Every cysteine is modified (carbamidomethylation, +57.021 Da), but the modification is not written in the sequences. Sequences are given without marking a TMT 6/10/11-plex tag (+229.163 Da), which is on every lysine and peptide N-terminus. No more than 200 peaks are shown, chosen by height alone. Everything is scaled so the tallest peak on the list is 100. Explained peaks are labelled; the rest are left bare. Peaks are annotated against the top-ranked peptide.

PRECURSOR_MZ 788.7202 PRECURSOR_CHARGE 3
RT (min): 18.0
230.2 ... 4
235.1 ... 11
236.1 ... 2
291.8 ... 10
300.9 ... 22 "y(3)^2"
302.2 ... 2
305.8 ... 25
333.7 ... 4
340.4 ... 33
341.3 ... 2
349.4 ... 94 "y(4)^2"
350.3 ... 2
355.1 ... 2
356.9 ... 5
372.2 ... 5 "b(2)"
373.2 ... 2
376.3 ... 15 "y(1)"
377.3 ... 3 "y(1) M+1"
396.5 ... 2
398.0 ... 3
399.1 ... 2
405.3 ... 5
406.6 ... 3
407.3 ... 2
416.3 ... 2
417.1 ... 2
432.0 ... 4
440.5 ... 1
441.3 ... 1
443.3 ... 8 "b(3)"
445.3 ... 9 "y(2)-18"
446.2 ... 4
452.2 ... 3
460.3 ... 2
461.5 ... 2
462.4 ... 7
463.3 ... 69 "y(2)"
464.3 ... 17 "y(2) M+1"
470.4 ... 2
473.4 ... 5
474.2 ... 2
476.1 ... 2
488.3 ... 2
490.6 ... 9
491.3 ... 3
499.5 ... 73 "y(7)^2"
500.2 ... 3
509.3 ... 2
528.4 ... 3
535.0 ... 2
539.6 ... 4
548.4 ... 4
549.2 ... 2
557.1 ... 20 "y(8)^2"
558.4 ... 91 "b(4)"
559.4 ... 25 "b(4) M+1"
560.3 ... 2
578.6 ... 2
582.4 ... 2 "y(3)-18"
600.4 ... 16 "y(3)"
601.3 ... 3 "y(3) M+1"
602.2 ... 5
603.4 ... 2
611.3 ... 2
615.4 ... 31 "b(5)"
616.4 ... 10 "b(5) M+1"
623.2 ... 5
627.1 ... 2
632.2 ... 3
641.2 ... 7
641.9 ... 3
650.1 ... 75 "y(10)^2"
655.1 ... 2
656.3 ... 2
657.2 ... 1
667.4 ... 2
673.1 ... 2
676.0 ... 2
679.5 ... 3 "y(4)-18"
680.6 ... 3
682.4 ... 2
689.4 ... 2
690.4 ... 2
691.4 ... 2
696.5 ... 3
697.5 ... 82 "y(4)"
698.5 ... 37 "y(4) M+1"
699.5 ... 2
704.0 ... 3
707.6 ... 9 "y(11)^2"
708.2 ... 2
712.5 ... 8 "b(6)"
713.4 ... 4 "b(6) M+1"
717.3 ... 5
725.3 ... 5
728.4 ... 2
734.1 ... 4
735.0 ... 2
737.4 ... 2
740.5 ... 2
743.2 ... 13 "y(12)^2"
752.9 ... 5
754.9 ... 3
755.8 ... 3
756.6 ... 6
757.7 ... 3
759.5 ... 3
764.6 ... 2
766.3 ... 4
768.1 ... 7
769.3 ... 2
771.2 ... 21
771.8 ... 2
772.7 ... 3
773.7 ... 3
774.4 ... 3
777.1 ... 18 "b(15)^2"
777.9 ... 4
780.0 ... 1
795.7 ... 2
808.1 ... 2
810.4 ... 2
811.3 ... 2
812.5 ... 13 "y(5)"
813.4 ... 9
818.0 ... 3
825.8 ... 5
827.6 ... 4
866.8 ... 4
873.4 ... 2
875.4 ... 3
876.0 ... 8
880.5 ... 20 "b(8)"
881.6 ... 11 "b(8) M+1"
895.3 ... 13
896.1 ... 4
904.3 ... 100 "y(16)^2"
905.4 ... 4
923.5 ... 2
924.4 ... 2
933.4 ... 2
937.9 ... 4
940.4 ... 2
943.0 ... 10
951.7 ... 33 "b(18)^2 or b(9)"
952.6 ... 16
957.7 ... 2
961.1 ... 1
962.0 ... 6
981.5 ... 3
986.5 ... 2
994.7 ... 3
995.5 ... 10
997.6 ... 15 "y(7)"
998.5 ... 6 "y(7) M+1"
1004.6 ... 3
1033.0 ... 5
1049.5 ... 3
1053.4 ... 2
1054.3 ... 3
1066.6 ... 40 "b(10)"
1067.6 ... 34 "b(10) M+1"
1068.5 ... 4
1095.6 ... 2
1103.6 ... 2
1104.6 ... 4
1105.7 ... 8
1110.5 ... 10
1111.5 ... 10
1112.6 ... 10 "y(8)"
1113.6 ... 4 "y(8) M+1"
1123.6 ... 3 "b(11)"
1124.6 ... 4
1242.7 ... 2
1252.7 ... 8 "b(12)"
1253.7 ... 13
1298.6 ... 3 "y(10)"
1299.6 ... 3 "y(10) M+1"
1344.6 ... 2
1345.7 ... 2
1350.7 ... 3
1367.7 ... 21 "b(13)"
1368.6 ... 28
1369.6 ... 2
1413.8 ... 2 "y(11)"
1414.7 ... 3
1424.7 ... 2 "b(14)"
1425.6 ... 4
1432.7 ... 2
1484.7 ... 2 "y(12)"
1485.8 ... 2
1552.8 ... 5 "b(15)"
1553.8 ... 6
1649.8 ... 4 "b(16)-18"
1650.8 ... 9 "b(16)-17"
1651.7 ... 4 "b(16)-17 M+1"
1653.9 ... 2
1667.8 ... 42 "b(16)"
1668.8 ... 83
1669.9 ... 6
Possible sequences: {"AAADGPPAADGEDGQDPHSK": "confident"}
Elemental formula: C93[13C]8H156N26[15N]2O37 | Precursor mass error: -0.3 ppm | Explained intensity: 62% | Precursor neutral mass: 2363.139 Da | Cleavage: one end was not made by the enzyme

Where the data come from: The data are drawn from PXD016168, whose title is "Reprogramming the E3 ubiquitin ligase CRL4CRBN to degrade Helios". Sample origin: Homo sapiens. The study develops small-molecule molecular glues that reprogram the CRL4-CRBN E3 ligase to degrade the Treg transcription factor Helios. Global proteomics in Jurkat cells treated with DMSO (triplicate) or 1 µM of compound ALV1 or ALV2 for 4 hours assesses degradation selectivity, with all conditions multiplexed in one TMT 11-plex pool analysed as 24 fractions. Recorded for this sample: run type: fraction series; strain: Jurkat; material: cells; health: T-cell acute lymphoblastic leukemia cell line; time: 4 hours; tmt channels: vehicle (DMSO) x3, ALV1 1 µM, ALV2 1 µM; fraction: 15. The protease here was trypsin. The fragmentation method was CID, and the measurements were made on Orbitrap Fusion Lumos. Fragments were measured at unit resolution, so match them within 0.5 m/z.